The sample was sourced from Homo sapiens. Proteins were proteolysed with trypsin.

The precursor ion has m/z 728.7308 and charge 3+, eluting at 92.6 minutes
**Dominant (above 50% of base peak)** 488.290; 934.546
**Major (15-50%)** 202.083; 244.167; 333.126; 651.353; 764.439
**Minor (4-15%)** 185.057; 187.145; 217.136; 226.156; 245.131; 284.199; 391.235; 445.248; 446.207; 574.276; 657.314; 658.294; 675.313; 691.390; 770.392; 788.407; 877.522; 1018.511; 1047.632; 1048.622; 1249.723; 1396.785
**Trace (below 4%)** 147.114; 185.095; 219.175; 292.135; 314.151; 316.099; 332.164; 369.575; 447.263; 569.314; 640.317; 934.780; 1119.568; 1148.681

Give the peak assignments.
147.114,y1
244.167,y2
391.235,y3
488.290,y4
651.353,y5
764.439,y6
877.522,y7
934.546,y8
1047.632,y9
1148.681,y10
1249.723,y11
1396.785,y12
202.083,b2
333.126,b3
446.207,b4
574.276,b5
675.313,b6
788.407,b7
226.156,y2-H2O
185.057,b2-NH3
316.099,b3-NH3
657.314,b6-H2O
658.294,b6-NH3
770.392,b7-H2O
1018.511,b9-H2O
1119.568,b10-H2O
217.136,internal-MI-CO
245.131,internal-MI
284.199,internal-IGL
447.263,internal-GLLY

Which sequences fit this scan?
SNMIQTIFTTIGLLYPFPK
Conf.: confident

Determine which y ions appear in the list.
y1, y2, y3, y4, y5, y6, y7, y8, y9, y10, y11 and y12.

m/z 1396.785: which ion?
m/z 1396.785 is y12: the last 12 residues (FTTIGLLYPFPK), charge 1+.

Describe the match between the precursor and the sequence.
The calculated m/z equals 728.7306; accordingly, the error equals +0.2 ppm.

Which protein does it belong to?
Tenascin (TNC, P24821), residues 1964 to 1982.